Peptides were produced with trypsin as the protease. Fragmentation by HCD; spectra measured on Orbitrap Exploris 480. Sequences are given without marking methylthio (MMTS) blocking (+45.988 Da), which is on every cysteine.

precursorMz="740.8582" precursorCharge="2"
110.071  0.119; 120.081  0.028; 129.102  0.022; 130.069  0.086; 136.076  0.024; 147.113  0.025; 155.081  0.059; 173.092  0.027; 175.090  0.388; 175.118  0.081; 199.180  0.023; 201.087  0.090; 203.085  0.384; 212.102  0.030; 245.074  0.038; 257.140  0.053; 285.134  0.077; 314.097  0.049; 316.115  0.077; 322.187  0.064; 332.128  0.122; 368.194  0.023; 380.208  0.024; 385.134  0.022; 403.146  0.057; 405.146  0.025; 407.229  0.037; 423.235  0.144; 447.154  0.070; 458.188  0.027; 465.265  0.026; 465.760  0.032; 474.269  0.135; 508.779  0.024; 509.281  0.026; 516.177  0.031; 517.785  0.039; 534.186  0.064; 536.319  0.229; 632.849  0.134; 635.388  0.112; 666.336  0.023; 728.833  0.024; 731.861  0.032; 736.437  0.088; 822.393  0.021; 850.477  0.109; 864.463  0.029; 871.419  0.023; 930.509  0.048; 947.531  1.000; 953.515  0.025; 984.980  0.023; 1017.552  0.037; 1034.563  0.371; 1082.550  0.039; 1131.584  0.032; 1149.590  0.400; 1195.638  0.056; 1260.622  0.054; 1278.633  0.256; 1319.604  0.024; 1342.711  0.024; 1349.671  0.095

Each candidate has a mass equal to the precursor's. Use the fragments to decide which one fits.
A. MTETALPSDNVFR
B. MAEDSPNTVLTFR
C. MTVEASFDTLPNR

Option B. Count of matched b and y ions: 3 for A, 18 for B and 2 for C.

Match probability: 99%
Fragment assignments: 120.081 immonium F, 173.092 internal-AE-CO, 175.090 a2, 175.118 y1, 201.087 internal-AE, 203.085 b2, 212.102 internal-PN, 316.115 internal-AED, 322.187 y2, 332.128 b3, 403.146 internal-AEDS, 423.235 y3, 447.154 b4, 465.265 y8-H2O++, 465.760 y8-NH3++, 474.269 y8++, 508.779 y9-H2O++, 509.281 y9-H2O++ isotope, 516.177 b5-H2O, 517.785 y9++, 534.186 b5, 536.319 y4, 635.388 y5, 666.336 y12-H2O++, 736.437 y6, 850.477 y7, 930.509 y8-NH3, 947.531 y8, 1034.563 y9, 1131.584 y10-H2O, 1149.590 y10, 1260.622 y11-H2O, 1278.633 y11, 1349.671 y12